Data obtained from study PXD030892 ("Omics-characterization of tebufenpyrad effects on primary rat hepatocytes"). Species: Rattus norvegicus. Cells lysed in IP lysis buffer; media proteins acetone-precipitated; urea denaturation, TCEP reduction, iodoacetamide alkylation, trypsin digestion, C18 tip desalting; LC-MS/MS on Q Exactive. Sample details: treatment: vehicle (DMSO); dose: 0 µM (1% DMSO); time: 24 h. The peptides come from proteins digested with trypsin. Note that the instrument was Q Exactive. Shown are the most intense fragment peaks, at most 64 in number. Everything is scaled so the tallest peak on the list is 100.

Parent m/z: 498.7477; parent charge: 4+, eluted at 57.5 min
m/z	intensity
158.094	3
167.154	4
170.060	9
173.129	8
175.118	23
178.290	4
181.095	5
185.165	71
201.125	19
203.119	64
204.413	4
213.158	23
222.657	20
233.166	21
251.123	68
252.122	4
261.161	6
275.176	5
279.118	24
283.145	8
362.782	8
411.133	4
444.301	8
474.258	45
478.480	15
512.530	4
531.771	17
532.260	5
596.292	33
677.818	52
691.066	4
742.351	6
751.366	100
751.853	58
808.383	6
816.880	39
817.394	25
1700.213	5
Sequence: VLFMFYEDMKEDIRR [99%]
Explained intensity: 68%
Measured neutral mass: 1990.962 Da
Identified fragments: 751.366 y11(2+), 185.165 a2, 251.123 int(FM-CO), 677.818 y10(2+), 474.258 y7(2+), 816.880 y12(2+), 596.292 y9(2+), 279.118 int(FM), 213.158 b2, 175.118 y1, 233.166 int(LF-CO), 222.657 y3(2+), 531.771 y8(2+), 444.301 y3, 742.351 y11-H2O(2+), 261.161 int(LF), 158.094 y1-NH3